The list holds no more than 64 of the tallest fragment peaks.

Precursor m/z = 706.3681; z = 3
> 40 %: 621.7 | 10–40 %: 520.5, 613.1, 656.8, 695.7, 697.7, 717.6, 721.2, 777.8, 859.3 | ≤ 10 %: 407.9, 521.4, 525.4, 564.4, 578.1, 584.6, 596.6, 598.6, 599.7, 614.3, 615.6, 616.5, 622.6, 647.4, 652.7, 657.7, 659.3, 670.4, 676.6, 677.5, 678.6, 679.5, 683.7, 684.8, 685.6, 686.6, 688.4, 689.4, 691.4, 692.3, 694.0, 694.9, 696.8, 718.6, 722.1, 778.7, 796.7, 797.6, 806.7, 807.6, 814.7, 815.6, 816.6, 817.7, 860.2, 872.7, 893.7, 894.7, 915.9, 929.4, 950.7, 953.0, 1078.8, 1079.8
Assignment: ASELYIESGKPQPAAEALSR - 0.99
Modified residues: none; Error: +1.1 ppm; Bond coverage: 9 of 19; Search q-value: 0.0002; Organism: Selaginella moellendorffii; Order not shown by the fragments: A1-L4, P11-Q12, A14-R20
Ion assignments:
y7: 717.6
y8: 814.7
y10^2: 520.5
y12^2: 613.1
y13^2: 656.8
y14^2: 721.2
y15^2: 777.8
y16^2: 859.3
b5: 564.4
b6: 677.5
b7: 806.7
b8: 893.7
b9: 950.7
b10: 1078.8
y7 13C: 718.6
y8 13C: 815.6
b8 13C: 894.7
b10 13C: 1079.8

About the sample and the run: The biological material was derived from Selaginella moellendorffii. Experimental condition: run type: fraction series; material: green tissue; extract: native protein extract, size exclusion chromatography; fraction: SEC fraction 23. Proteins were subjected to digestion with trypsin. Mass spectrometer: Orbitrap Fusion Lumos. Fragment tolerance: 0.5 m/z.